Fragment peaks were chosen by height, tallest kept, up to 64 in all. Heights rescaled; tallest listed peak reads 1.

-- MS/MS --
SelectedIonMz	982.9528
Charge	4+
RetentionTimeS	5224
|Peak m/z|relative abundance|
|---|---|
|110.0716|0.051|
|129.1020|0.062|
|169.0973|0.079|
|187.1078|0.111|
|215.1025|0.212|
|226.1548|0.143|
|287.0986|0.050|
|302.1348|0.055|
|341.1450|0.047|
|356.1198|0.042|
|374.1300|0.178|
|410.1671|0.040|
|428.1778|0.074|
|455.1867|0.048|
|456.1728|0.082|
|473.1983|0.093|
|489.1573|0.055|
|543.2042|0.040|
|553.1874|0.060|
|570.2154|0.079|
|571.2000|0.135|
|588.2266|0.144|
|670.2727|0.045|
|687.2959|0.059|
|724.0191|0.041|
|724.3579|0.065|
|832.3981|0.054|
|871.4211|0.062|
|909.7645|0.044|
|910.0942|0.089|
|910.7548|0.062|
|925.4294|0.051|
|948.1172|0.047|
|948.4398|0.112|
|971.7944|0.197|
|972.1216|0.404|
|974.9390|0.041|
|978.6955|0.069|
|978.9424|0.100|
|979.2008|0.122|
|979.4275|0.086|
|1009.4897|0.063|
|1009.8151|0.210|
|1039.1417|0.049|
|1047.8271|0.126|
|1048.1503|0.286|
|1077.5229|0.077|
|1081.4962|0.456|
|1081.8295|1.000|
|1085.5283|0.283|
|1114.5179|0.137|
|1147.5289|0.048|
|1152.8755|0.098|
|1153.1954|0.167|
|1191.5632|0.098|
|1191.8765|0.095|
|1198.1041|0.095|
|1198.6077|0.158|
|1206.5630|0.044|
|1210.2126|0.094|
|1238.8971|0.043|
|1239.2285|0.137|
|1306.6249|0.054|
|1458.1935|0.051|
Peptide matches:
- VDSGNDVTDIADDGC[Carbamidomethyl]PKPPEIAHGYVEHSVRYQC[Carbamidomethyl]K | probable
PTMs: carbamidomethylation on C15 and carbamidomethylation on C34; Molecular formula: C166H254N48O59S2; Calculated mass: 3927.7792 Da; Error: +0.7 ppm; Source protein: Haptoglobin (HP, P00738); Location: 19-53; Organism: Homo sapiens; Measured neutral mass: 3927.782 Da; Residues whose order the peaks leave open: V1-D2, G4-N5, G14-C15, P16-K17, P18-V26, H28-K35
Assigned peaks: 1081.8295 (y28^3+ M+1); 1081.4962 (y28^3+); 972.1216 (y25^3+ M+1); 1085.5283 (y18^2+); 215.1025 (b2); 1009.8151 (y26^3+ M+1); 971.7944 (y25^3+); 374.1300 (int(DSGN)); 1198.6077 (y20^2+ M+1); 588.2266 (b6); 226.1548 (int(PK)); 1114.5179 (y29^3+); 1239.2285 (y33^3+ M+1); 571.2000 (b6-17); 1047.8271 (y27^3+); 979.2008 (p-17^4+ M+2); 187.1078 (a2); 978.9424 (p-17^4+ M+1); 1152.8755 (y30^3+); 1198.1041 (y20^2+); 473.1983 (b5); 910.0942 (y23^3+ M+1); 456.1728 (b5-17); 570.2154 (b6-18); 1077.5229 (y8); 978.6955 (p-17^4+); 724.3579 (y18^3+ M+1); 1009.4897 (y26^3+); 129.1020 (y1-18); 871.4211 (y22^3+); 687.2959 (b7); 302.1348 (b3); 1306.6249 (y22^2+); 110.0716 (imm. H); 287.0986 (int(GND)); 455.1867 (b5-18); 341.1450 (b4-18); 948.1172 (y24^3+); 670.2727 (b7-17); 1206.5630 (y9); 909.7645 (y23^3+); 1238.8971 (y33^3+); 724.0191 (y18^3+)

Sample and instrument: Taxonomy: Homo sapiens. Acquired with HCD fragmentation.